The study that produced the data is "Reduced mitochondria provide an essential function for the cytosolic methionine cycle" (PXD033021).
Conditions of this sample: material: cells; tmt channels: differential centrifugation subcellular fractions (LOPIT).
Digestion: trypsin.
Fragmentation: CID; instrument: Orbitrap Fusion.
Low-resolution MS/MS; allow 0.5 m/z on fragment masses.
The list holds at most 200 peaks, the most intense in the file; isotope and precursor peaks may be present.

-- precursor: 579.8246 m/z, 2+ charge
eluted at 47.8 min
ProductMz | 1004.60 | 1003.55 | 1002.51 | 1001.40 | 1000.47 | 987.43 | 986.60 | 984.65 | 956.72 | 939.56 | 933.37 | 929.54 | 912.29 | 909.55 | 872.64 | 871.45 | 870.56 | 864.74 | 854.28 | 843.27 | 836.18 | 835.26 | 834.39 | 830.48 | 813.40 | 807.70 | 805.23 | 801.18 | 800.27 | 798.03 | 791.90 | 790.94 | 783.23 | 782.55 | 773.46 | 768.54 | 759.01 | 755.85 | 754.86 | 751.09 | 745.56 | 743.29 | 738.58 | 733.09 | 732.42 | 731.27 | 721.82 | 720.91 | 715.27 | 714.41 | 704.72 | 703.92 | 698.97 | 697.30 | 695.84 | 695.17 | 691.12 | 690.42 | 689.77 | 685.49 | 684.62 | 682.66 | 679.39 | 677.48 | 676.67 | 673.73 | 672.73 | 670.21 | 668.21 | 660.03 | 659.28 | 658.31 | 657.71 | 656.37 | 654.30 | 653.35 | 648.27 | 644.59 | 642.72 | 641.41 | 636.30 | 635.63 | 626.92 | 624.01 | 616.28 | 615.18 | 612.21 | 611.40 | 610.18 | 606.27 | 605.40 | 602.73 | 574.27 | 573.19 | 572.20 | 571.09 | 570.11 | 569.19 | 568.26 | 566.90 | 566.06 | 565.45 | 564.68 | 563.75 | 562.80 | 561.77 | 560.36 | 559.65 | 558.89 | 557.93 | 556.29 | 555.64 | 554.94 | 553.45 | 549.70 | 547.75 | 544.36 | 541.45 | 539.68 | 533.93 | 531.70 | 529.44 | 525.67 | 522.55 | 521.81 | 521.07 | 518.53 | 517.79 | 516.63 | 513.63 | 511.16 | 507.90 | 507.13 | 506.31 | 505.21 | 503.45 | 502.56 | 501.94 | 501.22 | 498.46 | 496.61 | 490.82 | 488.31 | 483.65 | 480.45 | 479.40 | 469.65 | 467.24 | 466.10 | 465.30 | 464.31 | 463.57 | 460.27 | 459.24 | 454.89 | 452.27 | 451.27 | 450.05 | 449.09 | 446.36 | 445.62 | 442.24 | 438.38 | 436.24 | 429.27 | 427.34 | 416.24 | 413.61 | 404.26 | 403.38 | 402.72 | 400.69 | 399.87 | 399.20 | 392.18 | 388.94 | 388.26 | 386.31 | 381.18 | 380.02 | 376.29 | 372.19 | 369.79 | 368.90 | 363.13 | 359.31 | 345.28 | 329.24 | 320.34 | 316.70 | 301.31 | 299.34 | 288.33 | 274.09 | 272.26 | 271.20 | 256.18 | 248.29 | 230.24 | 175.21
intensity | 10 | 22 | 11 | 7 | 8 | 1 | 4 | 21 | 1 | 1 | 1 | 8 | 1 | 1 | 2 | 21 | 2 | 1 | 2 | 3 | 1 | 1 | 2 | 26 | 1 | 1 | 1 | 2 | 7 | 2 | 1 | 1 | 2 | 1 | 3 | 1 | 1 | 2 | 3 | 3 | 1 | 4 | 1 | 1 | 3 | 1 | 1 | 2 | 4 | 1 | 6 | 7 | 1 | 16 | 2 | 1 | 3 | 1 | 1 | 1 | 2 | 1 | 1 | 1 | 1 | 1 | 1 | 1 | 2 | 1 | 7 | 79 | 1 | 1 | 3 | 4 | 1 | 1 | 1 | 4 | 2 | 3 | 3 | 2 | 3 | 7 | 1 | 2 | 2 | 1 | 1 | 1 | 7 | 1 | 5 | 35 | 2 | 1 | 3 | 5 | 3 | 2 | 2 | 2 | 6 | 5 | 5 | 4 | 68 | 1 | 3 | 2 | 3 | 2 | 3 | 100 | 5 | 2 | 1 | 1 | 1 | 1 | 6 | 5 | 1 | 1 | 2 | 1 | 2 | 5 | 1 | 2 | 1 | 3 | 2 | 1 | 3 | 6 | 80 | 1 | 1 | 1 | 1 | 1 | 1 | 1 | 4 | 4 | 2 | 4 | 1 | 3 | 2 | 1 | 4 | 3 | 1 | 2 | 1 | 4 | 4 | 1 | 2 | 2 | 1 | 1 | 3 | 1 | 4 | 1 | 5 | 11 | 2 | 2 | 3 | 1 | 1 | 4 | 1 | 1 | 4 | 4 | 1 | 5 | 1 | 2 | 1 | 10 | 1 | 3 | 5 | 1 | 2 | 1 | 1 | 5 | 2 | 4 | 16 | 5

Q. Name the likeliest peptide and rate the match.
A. {"[+229.1629]-VGDNQGALR": 0.99}

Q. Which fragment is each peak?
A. y1 (175.21) | y2-NH3 (271.20) | a1 (301.31) | b1 (329.24) | b2 (386.31) | y4 (416.24) | b3 (501.22) | y5 (544.36) | precursor-H2O²⁺ (571.09) | b4 (615.18) | b4+i (616.28) | y6 (658.31) | y6+i (659.28) | b5 (743.29) | y7 (773.46) | b6 (800.27) | b6+i (801.18) | y8 (830.48) | b7 (871.45) | b7+i (872.64) | b8 (984.65)

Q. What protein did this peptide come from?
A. Vacuolar protein sorting-associated protein 8 (PAPYR_3820, A0ABQ8ULM2), residues 341 to 349.

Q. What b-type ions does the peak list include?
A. b1, b2, b3, b4, b5, b6, b7 and b8.

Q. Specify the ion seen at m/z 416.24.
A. The annotation at m/z 416.24 is y4, which stands for the last 4 residues (GALR), charge 1+.